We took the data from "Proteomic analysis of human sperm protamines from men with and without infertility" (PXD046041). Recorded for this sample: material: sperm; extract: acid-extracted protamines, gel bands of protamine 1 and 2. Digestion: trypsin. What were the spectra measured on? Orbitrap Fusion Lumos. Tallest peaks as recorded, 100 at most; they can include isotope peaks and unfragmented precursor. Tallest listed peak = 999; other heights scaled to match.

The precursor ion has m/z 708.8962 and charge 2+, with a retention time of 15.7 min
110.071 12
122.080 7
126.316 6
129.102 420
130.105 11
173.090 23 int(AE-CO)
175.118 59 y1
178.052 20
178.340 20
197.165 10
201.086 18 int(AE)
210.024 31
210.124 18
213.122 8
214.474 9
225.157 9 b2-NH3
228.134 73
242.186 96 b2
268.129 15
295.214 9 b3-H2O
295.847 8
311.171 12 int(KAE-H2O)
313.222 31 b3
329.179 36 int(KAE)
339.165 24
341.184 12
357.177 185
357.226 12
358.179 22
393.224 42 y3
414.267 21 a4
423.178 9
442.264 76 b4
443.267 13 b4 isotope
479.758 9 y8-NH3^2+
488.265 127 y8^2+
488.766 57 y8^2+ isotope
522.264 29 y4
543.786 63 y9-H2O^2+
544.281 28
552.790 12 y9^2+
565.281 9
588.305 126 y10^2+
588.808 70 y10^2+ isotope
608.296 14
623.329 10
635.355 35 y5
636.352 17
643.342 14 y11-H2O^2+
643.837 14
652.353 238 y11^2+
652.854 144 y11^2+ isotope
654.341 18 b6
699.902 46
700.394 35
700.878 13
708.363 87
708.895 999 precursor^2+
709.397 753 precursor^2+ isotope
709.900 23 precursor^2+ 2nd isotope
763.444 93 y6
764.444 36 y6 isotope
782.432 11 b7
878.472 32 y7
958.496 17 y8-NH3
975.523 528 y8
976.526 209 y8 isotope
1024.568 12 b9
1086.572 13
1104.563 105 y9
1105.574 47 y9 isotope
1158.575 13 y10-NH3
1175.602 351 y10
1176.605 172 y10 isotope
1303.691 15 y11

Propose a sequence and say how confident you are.
IKAEPDKIEAFR
P(correct): 99%
Not ruled out: none

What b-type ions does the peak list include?
b2, b3, b4, b6, b7 and b9.

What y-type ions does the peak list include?
y1, y3, y4, y5, y6, y7, y8, y9, y10 and y11.